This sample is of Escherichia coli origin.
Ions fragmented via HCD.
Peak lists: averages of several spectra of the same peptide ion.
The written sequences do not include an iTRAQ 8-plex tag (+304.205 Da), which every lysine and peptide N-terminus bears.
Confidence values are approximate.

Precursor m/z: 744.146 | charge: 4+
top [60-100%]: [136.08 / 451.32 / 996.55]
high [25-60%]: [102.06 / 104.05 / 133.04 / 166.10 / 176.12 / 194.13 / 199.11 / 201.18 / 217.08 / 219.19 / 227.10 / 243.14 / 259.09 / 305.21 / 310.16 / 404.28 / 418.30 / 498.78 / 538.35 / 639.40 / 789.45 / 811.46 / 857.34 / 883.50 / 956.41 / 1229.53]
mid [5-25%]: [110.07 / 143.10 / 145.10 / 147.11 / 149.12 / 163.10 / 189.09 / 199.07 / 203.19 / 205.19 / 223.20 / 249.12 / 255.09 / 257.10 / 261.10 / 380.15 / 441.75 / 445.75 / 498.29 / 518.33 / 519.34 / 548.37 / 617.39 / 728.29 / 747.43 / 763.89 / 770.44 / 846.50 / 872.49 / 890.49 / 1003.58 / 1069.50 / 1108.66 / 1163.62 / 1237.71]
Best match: LTYEALLEFTSEYIPEMTSK
Confidence: confident, 99%
Modified residues: only the fixed ones
Calculated monoisotopic mass: 2972.5554 Da
Matched intensity: 35%
Bond coverage: 10 of 19
Organism: Escherichia coli
Peak labels: 102.06 -> immonium E, 104.05 -> immonium M, 136.08 -> immonium Y, 305.21 -> tag ion, 380.15 -> int(SEY), 418.30 -> b1, 451.32 -> y1, 498.78 -> y6(2+), 519.34 -> b2, 538.35 -> y2, 639.40 -> y3, 770.44 -> y4, 811.46 -> b4, 996.55 -> y6, 1108.66 -> b7, 1237.71 -> b8